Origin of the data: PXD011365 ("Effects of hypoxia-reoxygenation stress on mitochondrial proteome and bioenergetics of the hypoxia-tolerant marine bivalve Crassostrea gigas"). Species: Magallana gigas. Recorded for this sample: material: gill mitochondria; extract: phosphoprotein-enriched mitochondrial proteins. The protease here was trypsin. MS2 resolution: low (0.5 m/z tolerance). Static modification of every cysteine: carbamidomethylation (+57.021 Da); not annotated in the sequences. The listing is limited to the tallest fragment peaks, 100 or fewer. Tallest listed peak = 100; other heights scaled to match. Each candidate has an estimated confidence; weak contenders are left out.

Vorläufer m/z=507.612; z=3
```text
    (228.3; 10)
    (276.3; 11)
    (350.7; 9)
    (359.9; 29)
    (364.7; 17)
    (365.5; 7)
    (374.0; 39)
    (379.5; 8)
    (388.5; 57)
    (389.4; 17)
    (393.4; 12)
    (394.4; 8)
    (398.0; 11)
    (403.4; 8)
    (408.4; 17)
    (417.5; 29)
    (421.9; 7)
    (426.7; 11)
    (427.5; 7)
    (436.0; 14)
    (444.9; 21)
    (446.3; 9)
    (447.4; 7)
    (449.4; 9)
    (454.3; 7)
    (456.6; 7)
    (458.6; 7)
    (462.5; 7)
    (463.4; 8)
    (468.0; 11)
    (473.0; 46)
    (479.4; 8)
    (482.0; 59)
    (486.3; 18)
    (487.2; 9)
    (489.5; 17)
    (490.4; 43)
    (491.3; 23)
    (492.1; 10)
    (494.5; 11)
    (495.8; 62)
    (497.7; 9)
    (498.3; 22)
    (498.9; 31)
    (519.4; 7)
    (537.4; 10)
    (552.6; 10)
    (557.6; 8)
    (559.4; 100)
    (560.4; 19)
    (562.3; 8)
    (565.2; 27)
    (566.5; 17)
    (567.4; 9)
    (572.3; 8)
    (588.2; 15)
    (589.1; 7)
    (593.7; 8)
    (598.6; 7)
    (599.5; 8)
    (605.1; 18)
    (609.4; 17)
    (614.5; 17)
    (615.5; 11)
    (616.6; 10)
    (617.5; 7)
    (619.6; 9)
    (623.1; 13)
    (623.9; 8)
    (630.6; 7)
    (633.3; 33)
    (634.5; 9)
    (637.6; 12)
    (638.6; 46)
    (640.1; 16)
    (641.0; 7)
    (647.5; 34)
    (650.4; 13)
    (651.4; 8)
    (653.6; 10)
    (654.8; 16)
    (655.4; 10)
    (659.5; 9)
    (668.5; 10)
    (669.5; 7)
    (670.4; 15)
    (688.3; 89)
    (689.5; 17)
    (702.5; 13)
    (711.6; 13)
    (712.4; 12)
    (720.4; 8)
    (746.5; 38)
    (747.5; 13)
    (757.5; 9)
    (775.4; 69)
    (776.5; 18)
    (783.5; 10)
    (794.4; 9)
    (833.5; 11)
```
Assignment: VKFEELSEGLIEK (confidence 0.99)
Monoisotopic mass: 1519.8134 Da
Explained intensity: 39%
Bond coverage: 7 of 12
From protein: Heat shock 70 kDa protein 4L (CGI_10017255, K1Q2H5)
Organism: Magallana gigas
Stretches of unproven order: F3-E5, G9-I11, E12-K13
Assignments:
- 276.3: y2
- 559.4: y5
- 775.4: y7
- 388.5: y7++
- 444.9: y8++
- 647.5: y11++
- 711.6: y12++
- 228.3: b2
- 633.3: b5
- 746.5: b6
- 374.0: b6++
- 833.5: b7
- 417.5: b7++
- 482.0: b8++
- 486.3: b4-H2O
- 688.3: y6 or b12++
- 560.4: y5 isotope
- 634.5: b5 isotope
- 747.5: b6 isotope
- 776.5: y7 isotope